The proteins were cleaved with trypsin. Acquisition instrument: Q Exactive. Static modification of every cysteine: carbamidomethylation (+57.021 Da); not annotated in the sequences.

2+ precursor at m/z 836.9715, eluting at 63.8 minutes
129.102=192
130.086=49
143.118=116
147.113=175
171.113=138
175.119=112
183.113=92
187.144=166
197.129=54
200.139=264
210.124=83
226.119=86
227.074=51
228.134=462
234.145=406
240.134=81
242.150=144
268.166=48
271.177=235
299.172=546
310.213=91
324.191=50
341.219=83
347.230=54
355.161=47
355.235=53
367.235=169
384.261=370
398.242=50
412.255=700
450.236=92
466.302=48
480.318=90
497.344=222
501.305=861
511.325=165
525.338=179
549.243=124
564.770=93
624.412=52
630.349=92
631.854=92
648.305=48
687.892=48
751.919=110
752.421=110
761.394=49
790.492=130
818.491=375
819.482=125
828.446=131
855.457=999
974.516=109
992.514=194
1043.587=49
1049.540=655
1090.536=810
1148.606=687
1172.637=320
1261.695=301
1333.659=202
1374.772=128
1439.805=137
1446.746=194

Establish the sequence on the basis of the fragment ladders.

Given a precursor m/z of 836.9715 and a charge of 2+, the neutral mass equals 1671.928 Da.

y series, reading in from the C-terminus, initial value water plus a proton (19.018):
y1 147.113: +128.095 = K
y2 234.145: +87.032 = S
y3 347.230: +113.085 = L/I
y5 501.305: +154.075 = possibly G + P
y6 630.349: +129.044 = E
y8 855.457: +225.108 = possibly P + Q
y9 992.514: +137.057 = H
y10 1049.540: +57.026 = G
y11 1148.606: +99.066 = V
y12 1261.695: +113.089 = L/I
y13 1374.772: +113.077 = L/I
Spacing between the final y ion and MH+: 298.16 = a stretch that the mass alone does not identify

From a start of one proton (1.007), the b ions read from the N-terminal end:
b2 171.113: +170.106 = possibly A + V, or G + L/I
b3 228.134: +57.021 = G
b4 299.172: +71.038 = A
b5 412.255: +113.083 = L/I
b6 525.338: +113.083 = L/I
b7 624.412: +99.074 = V
b9 818.491: +194.079 = possibly G + H
b? 1172.637: +354.146 = a stretch that the mass alone does not identify
b? 1439.805: +267.168 = a stretch that the mass alone does not identify
From the final b ion to the full peptide (MH+, water subtracted): 215.12 = possibly K + S

That gives <gap 170.106>GALLVGH<gap 225.108>E<gap 154.075>LSK; these steps do not settle the rest. Each L may be isoleucine.

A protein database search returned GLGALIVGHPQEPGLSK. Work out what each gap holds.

The gap of 170.106 is GL, calculated 170.106.
The gap of 225.108 is PQ, calculated 225.111.
The gap of 154.075 is PG, calculated 154.074.
The peptide's calculated mass is 1671.931 Da.

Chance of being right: 99%
Fragment ions:
ion	m/z
y1-H2O	129.102
y1-NH3	130.086
a2	143.118
y1	147.113
b2	171.113
a3	200.139
b3-H2O	210.124
internal PQ	226.119
b3	228.134
y2	234.145
internal LGA	242.150
internal PGL	268.166
a4	271.177
b4	299.172
y3	347.230
internal PQE	355.161
internal LGAL	355.235
a5	384.261
b5	412.255
a6	497.344
y5	501.305
b6	525.338
b7	624.412
y6	630.349
y13++	687.892
y15++	751.919
y15++ isotope	752.421
a9	790.492
b9	818.491
y8	855.457
y9-H2O	974.516
y9	992.514
y10	1049.540
y11	1148.606
b12	1172.637
y12	1261.695
y13	1374.772
b15	1439.805
Probably co-isolated: QVLGSVPSTTVLSDDR, charge 2, m/z 837.44; its peaks: y1 175.119, b3 341.219, b4 398.242, y10 1090.536, y13 1333.659, y14 1446.746